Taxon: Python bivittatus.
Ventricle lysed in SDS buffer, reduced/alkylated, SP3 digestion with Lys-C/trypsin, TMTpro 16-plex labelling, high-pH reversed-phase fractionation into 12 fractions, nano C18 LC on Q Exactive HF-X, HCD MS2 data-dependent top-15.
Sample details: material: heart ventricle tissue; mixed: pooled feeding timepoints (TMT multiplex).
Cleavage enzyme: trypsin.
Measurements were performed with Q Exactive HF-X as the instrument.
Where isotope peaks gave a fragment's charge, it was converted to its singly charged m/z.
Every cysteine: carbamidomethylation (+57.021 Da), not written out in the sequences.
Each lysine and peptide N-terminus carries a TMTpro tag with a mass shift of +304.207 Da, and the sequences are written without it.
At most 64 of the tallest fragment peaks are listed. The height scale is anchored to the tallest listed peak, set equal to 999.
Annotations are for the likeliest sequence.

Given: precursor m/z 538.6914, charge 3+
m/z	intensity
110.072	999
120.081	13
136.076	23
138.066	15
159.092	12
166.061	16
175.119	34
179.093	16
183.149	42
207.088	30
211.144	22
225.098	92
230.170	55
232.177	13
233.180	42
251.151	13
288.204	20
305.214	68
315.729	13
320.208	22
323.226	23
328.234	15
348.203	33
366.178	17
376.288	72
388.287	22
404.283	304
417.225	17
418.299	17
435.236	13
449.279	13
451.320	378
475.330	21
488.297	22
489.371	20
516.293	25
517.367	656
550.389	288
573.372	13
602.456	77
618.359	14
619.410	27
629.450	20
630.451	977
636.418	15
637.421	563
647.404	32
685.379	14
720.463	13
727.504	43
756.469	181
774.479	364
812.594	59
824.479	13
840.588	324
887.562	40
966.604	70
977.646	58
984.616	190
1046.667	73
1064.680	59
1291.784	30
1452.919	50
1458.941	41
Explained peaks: 451.320 is y1 +K | 550.389 is y2 +V | 637.421 is y3 +S | 774.479 is y4 +H | 887.562 is y5 +L | 984.616 is y6 +P | 404.283 is b1 +V | 517.367 is b2 +L | 630.451 is b3 +I | 727.504 is b4 +P | 840.588 is b5 +L | 977.646 is b6 +H | 1064.680 is b7 +S | 619.410 is y3-H2O | 756.469 is y4-H2O | 966.604 is y6-H2O | 1046.667 is b7-H2O | 573.372 is b8-H2O 2+ | 376.288 is a1 | 489.371 is a2 | 602.456 is a3 | 812.594 is a5 | 183.149 is IP-CO internal | 207.088 is HS-H2O internal | 211.144 is IP internal | 225.098 is HS internal | 251.151 is LH internal | 348.203 is PLH internal | 435.236 is PLHS internal | 110.072 is imm H | 305.214 is intact tag
Assignment: VLIPLHSVK [near certain]
Mods: only the fixed ones | Monoisotopic mass: 1613.0525 Da | Precursor mass error: -0.1 ppm | Explained intensity: 89% | Bond coverage: 8 of 8 | Organism: Python bivittatus | Order not shown by the fragments: none